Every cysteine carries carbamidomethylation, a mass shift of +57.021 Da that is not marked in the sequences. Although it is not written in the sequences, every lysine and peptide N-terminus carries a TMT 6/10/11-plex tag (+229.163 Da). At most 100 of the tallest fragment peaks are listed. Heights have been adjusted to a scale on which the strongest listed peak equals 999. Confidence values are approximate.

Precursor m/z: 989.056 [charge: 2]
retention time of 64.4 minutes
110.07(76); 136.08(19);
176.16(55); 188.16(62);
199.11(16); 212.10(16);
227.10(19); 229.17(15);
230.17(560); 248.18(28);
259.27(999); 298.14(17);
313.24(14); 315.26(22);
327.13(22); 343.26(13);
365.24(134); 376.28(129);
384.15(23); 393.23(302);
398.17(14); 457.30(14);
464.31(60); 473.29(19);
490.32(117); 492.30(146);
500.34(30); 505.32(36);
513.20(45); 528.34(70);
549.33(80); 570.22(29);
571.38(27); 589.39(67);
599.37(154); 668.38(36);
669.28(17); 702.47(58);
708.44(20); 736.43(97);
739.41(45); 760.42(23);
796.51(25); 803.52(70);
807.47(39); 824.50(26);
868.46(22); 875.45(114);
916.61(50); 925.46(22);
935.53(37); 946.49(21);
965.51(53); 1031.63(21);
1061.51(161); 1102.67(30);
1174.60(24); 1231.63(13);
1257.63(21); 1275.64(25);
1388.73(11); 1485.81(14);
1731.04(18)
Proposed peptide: YVGPNDADITLVNK
Probability: 0.99
Not ruled out: none in contention
Formula: C83[13C]8H147N19[15N]2O27
Matched intensity: 53%
Bonds covered: 12 of 13
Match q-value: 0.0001
Measured neutral mass: 1976.097 Da
Order not shown by the fragments: P4-N5
Peak annotations: y1 376.28, y2 490.32, y3 589.39, y4 702.47, y5 803.52, y6 916.61, y7 1031.63, y8 1102.67, y12 1485.81, b1 393.23, b2 492.30, b3 549.33, b5 760.42, b6 875.45, b7 946.49, b8 1061.51, b9 1174.60, b10 1275.64, b11 1388.73, y2-17 473.29, y3-18 571.38, b10-18 1257.63, a1 365.24, a2 464.31, int(PND) 327.13, int(GPND) 384.15, int(PNDA) 398.17, int(PNDAD) 513.20, imm Y 136.08, whole tag 230.17

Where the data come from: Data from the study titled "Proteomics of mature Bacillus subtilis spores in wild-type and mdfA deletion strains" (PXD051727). Source organism: Bacillus subtilis PY79. The sample: strain: PY79; material: mature spores; extract: high pH reversed-phase peptide fraction; fraction: 4. Enzyme used for proteolysis: trypsin. The experiment used Orbitrap Fusion as its mass spectrometer.